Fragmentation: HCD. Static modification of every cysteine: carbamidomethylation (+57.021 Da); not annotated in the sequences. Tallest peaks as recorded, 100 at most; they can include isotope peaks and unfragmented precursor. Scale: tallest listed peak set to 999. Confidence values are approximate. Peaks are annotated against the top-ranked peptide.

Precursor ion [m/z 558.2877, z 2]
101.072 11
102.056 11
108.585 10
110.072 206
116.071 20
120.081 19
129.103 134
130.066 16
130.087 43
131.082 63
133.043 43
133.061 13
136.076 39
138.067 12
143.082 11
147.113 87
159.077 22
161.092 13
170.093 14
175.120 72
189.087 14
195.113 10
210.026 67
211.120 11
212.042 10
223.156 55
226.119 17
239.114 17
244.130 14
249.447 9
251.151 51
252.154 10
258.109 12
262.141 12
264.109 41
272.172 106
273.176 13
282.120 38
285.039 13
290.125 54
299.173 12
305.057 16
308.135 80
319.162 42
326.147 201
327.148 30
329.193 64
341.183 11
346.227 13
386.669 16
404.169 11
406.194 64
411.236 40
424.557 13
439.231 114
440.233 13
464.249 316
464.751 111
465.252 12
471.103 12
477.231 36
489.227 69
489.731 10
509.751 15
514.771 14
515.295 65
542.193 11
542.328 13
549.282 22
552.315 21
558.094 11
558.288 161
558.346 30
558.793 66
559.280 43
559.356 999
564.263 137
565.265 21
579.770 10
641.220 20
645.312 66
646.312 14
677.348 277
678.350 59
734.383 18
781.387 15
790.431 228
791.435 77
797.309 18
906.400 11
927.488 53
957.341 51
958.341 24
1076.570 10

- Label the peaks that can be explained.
  imm. H at 110.07; y1-H2O at 129.10; y1-NH3 at 130.09; internal SA-CO at 131.08; y1 at 147.11; internal SA at 159.08; a2 at 161.09; b2 at 189.09; internal TH-CO at 211.12; internal HL-CO at 223.16; internal TH at 239.11; y2-H2O at 244.13; internal HL at 251.15; internal HL isotope at 252.15; y2 at 262.14; b3-H2O at 308.14; y3 at 319.16; b3 at 326.15; b3 isotope at 327.15; y4 at 406.19; a4 at 411.24; b4 at 439.23; b4 isotope at 440.23; y9++ at 464.25; y9++ isotope at 464.75; y9++ 2nd isotope at 465.25; y5 at 477.23; y10++ at 514.77; prec-H2O++ at 549.28; b5 at 552.32; prec++ at 558.29; prec++ isotope at 558.79; y6 at 564.26; y6 isotope at 565.27; y7 at 677.35; y7 isotope at 678.35; y8 at 790.43; y8 isotope at 791.44; y9 at 927.49

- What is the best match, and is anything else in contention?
  STHLLSASGDK
Est. probability: 99%

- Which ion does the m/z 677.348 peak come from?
  At m/z 677.348 the ion is y7, which denotes the last 7 residues (LSASGDK), charge 1+.

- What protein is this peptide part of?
  WD repeat-containing protein 1 (WDR1, O75083), residues 246 to 256.